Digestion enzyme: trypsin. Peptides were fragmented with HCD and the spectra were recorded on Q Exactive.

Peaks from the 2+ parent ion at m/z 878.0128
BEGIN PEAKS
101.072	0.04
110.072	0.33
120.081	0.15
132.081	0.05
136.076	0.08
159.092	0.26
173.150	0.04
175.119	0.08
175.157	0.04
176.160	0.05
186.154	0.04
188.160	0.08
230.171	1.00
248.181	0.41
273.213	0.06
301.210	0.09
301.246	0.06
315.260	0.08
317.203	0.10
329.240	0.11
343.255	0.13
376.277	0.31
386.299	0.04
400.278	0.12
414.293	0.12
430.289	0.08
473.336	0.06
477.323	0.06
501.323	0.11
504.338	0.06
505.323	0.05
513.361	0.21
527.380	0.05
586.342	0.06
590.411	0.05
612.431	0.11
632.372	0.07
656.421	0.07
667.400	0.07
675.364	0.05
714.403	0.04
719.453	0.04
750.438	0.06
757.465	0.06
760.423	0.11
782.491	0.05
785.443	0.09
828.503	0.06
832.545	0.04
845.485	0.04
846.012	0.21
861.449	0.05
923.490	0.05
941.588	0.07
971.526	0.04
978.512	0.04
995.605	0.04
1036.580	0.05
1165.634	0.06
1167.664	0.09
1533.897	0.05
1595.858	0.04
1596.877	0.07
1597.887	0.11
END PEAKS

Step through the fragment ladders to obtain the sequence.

A precursor at m/z 878.0128 with charge 2+ means a neutral mass of 1754.011 Da.

y series from the C-terminal end, starting value H2O + H+ (19.018):
y1 376.277: +357.259 = K(+229.16)
y2 477.323: +101.046 = T
y3 590.411: +113.088 = L/I
y4 719.453: +129.042 = E
y5 832.545: +113.092 = L/I
y6 995.605: +163.060 = Y
The gap from the last y ion to the whole peptide (MH+) is 759.41, which corresponds to an unassigned stretch

From the N-terminus, the b series, with one proton (1.007) as its origin:
b1 317.203: +316.196 = S with the terminal +229.16
b2 430.289: +113.086 = L/I
b3 501.323: +71.034 = A
b4 632.372: +131.049 = M
b5 760.423: +128.051 = Q
b6 923.490: +163.067 = Y
b7 1036.580: +113.090 = L/I
b8 1165.634: +129.054 = E
From the last b ion up to MH+ less water: 571.37 = an unassigned stretch

The peptide assignment is (tmt)-SIAMQYLELTK(tmt), for which the calculated mass is 1754.005 Da. Caveat: nothing in these steps tells L from I.

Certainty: 99%
Identified fragments: {"101.072": "immonium Q", "136.076": "immonium Y", "230.171": "cleaved tag", "317.203": "b1+", "376.277": "y1+", "430.289": "b2+", "473.336": "a3+", "477.323": "y2+", "501.323": "b3+", "590.411": "y3+", "632.372": "b4+", "719.453": "y4+", "760.423": "b5+", "832.545": "y5+", "923.490": "b6+", "995.605": "y6+", "1036.580": "b7+", "1165.634": "b8+"}